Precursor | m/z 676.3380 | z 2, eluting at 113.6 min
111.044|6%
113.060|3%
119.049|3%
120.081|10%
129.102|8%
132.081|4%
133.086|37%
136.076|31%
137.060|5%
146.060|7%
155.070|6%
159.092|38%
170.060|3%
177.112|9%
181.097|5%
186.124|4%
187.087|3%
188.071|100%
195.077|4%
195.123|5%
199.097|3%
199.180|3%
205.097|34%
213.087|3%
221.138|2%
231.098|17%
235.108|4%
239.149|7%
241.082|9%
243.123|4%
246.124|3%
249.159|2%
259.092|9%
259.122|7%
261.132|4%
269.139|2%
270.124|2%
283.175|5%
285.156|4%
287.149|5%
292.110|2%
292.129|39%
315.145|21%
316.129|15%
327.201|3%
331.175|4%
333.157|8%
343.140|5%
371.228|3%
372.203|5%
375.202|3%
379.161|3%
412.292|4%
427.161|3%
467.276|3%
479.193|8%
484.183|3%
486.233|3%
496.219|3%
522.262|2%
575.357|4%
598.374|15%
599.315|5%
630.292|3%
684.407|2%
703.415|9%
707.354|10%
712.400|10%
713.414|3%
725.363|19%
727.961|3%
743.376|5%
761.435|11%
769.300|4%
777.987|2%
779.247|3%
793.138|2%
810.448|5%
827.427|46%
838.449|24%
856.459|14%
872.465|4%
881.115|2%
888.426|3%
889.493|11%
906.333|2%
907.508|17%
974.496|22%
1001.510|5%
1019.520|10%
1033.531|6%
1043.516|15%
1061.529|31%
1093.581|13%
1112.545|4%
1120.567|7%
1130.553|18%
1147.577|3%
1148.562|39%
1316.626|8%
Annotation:
ion	m/z
y1 +W	205.097
y2 +Q	333.157
y3 +Y	496.219
y7	907.508
y8 +W	1093.581
b2 +EE	259.092
b5 +WGK	630.292
b6 +L	743.376
b7 +I	856.459
b8 +Y	1019.520
b9 +Q	1147.577
y1-H2O	187.087
y2-H2O	315.145
y2-NH3	316.129
y3-NH3	479.193
b2-H2O	241.082
b3-H2O	427.161
b4-H2O	484.183
b6-H2O	725.363
b7-H2O	838.449
b8-H2O	1001.510
b9-NH3	1130.553
a2	231.098
WGK internal	372.203
GKLI internal	412.292
Y immonium	136.076
W immonium	159.092
Candidate peptides:
#1 EEWGKLIYQW (near certain, 99%)
Molecular formula: C66H90N14O17
Monoisotopic mass: 1350.6608 Da
Error: +0.5 ppm
Intensity explained: 35%
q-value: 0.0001
From protein: Vacuolar protein-sorting-associated protein 25 (VPS25, Q9BRG1)
Order not shown by the fragments: G4-K5
Likely interfering peptide: AERELLDFSSW, charge 2, m/z 676.83; its peaks: y2 292.129, y3 379.161, b4 486.233, b5 599.315, b6 712.400, b7 827.427, b8 974.496, b9 1061.529, b10 1148.562

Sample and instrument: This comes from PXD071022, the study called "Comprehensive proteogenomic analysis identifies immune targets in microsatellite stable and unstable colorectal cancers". Sample from Homo sapiens. Data were acquired on peptides that had not been treated with a protease. For these measurements the instrument was Orbitrap Ascend.